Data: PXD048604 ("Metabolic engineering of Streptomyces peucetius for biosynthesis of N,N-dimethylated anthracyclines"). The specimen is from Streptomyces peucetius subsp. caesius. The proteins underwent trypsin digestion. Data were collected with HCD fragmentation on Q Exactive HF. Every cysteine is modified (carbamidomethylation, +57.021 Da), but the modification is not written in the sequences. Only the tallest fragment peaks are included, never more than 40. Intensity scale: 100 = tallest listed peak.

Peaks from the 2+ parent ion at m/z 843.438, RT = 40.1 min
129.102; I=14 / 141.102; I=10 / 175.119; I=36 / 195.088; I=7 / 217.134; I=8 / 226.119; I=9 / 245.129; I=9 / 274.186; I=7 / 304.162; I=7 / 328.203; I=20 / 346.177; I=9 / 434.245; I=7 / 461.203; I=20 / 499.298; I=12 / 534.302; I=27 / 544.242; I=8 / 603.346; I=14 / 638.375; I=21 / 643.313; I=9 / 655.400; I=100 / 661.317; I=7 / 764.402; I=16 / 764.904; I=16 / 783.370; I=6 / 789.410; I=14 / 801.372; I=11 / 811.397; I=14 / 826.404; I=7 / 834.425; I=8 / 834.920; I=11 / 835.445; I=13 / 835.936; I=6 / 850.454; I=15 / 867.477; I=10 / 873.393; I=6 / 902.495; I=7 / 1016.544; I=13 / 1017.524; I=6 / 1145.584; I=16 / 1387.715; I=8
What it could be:
#1 SAPFTDTVPDPNRLR	90%
Modified residues: none
Theoretical neutral mass: 1684.8533 Da
Explained intensity: 59%
Neutral mass: 1684.861 Da
Peak labels: 175.119 y1, 217.134 int(PF-CO), 245.129 int(PF), 346.177 int(PFT), 434.245 y7++, 461.203 int(PFTD), 534.302 y9++, 638.375 y5-NH3, 655.400 y5, 661.317 int(PFTDTV), 764.402 y13++, 764.904 y13++ isotope, 801.372 b8-H2O, 834.425 p-H2O++, 834.920 p-NH3++, 850.454 y7-NH3, 867.477 y7